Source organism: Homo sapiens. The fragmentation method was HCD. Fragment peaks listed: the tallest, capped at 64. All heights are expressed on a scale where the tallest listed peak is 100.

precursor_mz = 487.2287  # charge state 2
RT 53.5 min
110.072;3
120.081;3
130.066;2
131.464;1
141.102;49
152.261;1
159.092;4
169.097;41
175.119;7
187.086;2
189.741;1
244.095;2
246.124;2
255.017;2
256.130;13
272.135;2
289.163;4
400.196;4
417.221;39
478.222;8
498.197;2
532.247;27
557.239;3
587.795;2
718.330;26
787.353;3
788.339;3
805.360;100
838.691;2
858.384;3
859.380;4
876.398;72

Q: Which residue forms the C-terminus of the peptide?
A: The residue is arginine (R).

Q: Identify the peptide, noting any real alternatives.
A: PASWDQNR, confident

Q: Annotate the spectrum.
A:
- a2, 141.102
- imm W, 159.092
- b2, 169.097
- y1, 175.119
- int. DQ, 244.095
- b3, 256.130
- y2-NH3, 272.135
- y2, 289.163
- y3-NH3, 400.196
- y3, 417.221
- prec-H2O^2+, 478.222
- y4, 532.247
- b5, 557.239
- y5, 718.330
- y6-H2O, 787.353
- y6-NH3, 788.339
- y6, 805.360
- y7-H2O, 858.384
- y7, 876.398

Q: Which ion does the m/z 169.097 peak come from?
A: m/z 169.097: b2, the first 2 residues (PA), charge 1+.

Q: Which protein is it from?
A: Rho GTPase-activating protein 25 (ARHGAP25, P42331), residues 116 to 123.